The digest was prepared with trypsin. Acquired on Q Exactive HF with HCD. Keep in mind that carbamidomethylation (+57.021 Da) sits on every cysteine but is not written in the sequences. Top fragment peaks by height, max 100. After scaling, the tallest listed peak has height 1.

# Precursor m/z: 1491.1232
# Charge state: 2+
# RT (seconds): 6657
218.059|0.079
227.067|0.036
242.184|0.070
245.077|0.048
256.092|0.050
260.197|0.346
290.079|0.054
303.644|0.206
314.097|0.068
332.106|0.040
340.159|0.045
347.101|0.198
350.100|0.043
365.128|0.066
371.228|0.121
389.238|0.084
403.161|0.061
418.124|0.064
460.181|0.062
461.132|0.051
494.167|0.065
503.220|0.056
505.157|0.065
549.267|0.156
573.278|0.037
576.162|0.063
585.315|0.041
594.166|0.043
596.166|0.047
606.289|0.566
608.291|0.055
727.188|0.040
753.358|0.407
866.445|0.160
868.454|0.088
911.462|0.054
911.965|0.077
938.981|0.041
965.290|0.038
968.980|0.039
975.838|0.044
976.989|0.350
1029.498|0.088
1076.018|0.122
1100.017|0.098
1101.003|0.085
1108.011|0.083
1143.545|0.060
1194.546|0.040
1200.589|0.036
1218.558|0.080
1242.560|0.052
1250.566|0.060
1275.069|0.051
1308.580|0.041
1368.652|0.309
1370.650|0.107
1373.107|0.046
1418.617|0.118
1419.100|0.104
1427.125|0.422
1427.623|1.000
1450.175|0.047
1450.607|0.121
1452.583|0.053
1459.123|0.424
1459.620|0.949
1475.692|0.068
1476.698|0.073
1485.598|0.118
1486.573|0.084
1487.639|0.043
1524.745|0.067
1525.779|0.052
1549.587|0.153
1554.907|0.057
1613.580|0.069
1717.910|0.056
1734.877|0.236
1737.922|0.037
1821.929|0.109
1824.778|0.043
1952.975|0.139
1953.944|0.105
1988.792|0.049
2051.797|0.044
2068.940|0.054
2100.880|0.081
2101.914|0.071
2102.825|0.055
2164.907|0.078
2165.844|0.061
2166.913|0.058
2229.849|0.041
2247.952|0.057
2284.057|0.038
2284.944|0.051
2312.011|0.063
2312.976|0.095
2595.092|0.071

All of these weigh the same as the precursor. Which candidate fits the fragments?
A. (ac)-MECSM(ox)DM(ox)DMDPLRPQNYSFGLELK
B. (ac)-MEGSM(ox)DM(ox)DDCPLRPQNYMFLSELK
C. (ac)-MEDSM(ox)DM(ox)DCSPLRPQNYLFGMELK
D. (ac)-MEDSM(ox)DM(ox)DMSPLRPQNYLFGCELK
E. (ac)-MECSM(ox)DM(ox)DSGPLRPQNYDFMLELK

D

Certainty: secure, 98%
Peak assignments: y2 (260.197), y3 (389.238), y4 (549.267), y5 (606.289), y6 (753.358), y7 (866.445), y8 (1029.498), y9 (1143.545), y11 (1368.652), y12 (1524.745), y14 (1734.877), y15 (1821.929), y15²⁺ (911.462), y16 (1952.975), y16²⁺ (976.989), y18²⁺ (1108.011), b3 (418.124), b4 (505.157), b13 (1613.580), y2-H2O (242.184), y3-H2O (371.228), y18-CH4SO²⁺ (1076.018), y19-H2O (2312.011), b13-CH4SO (1549.587), b17-CH4SO (2051.797), prec-CH4SO²⁺ (1459.123), int. EDS-H2O (314.097), int. EDS (332.106), int. PQN (340.159), int. GCE (347.101), int. DSM(ox) (350.100), int. FGC (365.128), int. CEL (403.161), int. GCEL (460.181), int. FGCE (494.167), int. PQNY (503.220), y15²⁺ isotope (911.965), prec-CH4SO²⁺ isotope (1459.620)